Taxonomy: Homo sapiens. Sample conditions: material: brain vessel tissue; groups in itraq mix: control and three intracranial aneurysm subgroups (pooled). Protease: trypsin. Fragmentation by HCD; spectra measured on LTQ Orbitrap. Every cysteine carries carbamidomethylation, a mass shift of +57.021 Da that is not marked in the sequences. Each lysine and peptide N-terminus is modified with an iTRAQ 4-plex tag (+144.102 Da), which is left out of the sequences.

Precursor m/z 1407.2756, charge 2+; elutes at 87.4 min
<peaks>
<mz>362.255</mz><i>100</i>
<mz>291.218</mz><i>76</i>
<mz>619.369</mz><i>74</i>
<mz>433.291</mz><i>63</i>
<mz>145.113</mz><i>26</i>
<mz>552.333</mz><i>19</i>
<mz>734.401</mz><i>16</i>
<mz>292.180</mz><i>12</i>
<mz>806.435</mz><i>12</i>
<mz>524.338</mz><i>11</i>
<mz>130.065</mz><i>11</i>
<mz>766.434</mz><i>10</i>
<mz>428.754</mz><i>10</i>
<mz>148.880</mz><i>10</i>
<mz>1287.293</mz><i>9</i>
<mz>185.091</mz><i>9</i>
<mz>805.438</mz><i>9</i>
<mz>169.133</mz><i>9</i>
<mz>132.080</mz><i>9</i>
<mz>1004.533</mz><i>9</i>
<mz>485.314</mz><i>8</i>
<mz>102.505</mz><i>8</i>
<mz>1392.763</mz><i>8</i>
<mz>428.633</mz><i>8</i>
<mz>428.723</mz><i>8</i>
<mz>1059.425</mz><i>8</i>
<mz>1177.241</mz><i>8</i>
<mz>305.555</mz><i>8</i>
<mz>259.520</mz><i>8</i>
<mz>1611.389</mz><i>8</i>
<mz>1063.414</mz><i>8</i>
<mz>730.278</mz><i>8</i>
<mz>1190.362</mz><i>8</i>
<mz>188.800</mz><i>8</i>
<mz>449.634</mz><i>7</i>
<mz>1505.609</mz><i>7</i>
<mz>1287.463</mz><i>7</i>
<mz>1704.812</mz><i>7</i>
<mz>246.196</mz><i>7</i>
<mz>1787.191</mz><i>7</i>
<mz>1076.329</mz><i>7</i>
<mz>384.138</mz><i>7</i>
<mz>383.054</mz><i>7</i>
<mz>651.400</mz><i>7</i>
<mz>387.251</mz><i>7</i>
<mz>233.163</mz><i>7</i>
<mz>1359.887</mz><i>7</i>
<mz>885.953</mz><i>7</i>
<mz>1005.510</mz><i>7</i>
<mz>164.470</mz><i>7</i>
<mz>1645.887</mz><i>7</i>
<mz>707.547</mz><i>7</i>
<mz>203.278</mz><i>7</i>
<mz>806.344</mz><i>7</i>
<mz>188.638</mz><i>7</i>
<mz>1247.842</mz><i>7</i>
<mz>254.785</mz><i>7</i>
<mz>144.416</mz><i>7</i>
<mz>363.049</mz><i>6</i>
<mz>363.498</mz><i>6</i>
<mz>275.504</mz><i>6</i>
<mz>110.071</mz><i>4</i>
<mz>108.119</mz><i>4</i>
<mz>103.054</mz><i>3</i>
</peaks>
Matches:
1. FLFVDKNFINSPVAQADWAAK (prob. 99%)
Modifications: only the fixed ones; Chemical formula: C125[13C]9H201N30[15N]3O33; Mass error: +3.2 ppm; Source protein: Myosin-11 (MYH11, P35749); Protein positions: 13-33; Precursor neutral mass: 2812.537 Da; Order not shown by the fragments: L2-F3, K6-V13, A14-Q15
Fragment ions: 185.091: int. SP, 291.218: y1, 292.180: b1, 362.255: y2, 387.251: b2-H2O, 433.291: y3, 524.338: a3, 552.333: b3, 619.369: y4, 651.400: b4, 734.401: y5, 766.434: b5, 805.438: y6, 1004.533: y8